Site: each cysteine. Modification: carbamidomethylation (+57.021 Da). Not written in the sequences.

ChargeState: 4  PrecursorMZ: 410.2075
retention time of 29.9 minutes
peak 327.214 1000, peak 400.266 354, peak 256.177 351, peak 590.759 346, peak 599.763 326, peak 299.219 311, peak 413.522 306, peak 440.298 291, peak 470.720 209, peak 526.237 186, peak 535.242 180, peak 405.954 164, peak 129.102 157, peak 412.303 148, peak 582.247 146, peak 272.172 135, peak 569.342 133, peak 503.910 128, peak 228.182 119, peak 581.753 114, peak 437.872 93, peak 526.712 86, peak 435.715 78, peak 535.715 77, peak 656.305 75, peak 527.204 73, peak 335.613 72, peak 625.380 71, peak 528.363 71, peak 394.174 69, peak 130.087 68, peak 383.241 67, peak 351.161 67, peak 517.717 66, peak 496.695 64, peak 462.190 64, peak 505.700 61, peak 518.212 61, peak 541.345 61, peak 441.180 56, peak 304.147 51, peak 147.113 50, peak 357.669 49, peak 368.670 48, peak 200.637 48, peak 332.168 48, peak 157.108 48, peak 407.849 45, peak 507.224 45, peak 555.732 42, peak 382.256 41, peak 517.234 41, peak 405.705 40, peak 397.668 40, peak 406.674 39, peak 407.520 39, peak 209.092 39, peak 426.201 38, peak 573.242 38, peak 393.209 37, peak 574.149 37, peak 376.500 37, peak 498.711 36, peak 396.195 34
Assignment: RVALEEMENKPRK with a calcium ion in place of two protons (+37.947 Da); the site is not settled
Estimated confidence: 0.90
Neutral mass: 1636.801 Da
Peak labels: y1 at 147.113 | y3 at 400.266 | y3(2+) at 200.637 | y4 at 528.363 | y7(2+) at 470.720 | y8(2+) at 535.242 | y9(2+) at 599.763 | y10(2+) at 656.305 | y10(3+) at 437.872 | b2 at 256.177 | b3 at 327.214 | b4 at 440.298 | b5 at 569.342 | b8(2+) at 498.711 | b9(2+) at 555.732 | b10(3+) at 413.522 | y1-H2O at 129.102 | y1-NH3 at 130.087 | y3-H2O at 382.256 | y3-NH3 at 383.241 | y5-NH3 at 625.380 | y6-H2O(2+) at 396.195 | y8-H2O(2+) at 526.237 | y9-H2O(2+) at 590.759 | a2 at 228.182 | a3 at 299.219 | a4 at 412.303 | a5 at 541.345 | precursor-H2O(4+) at 405.705 | precursor-NH3(4+) at 405.954

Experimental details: The digesting enzyme was trypsin. Fragmentation by HCD; spectra measured on Orbitrap Exploris 480.